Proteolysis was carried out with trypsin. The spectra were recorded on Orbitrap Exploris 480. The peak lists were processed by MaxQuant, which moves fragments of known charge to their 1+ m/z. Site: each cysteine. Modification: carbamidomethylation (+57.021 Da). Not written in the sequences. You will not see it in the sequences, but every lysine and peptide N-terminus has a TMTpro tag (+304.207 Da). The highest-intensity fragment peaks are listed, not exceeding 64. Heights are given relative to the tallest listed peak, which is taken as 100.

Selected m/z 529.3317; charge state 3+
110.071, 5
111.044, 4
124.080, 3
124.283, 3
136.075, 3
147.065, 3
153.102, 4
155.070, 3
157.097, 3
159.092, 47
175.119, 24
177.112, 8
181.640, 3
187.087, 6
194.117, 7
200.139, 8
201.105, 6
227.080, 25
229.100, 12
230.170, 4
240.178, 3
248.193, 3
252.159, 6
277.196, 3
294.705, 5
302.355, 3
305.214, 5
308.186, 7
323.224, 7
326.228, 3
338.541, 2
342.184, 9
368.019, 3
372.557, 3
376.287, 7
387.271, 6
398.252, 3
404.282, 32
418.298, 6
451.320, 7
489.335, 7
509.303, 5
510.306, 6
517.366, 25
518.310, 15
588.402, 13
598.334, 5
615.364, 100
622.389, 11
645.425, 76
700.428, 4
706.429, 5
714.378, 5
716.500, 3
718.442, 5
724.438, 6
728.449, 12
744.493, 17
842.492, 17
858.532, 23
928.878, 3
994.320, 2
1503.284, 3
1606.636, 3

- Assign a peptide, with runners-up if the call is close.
  * VLAGVNLPMLVR	confident

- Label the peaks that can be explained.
  157.097 (internal GV), 175.119 (y1), 201.105 (internal PM-CO), 229.100 (internal PM), 305.214 (cleaved tag), 308.186 (y5(2+)), 342.184 (internal LPM), 376.287 (a1), 387.271 (y3), 404.282 (b1), 517.366 (b2), 518.310 (y4), 588.402 (b3), 598.334 (y5-NH3), 615.364 (y5), 645.425 (b4), 716.500 (a5), 728.449 (y6), 744.493 (b5), 842.492 (y7), 858.532 (b6)

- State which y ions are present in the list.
  y1, y3, y4, y5, y6 and y7.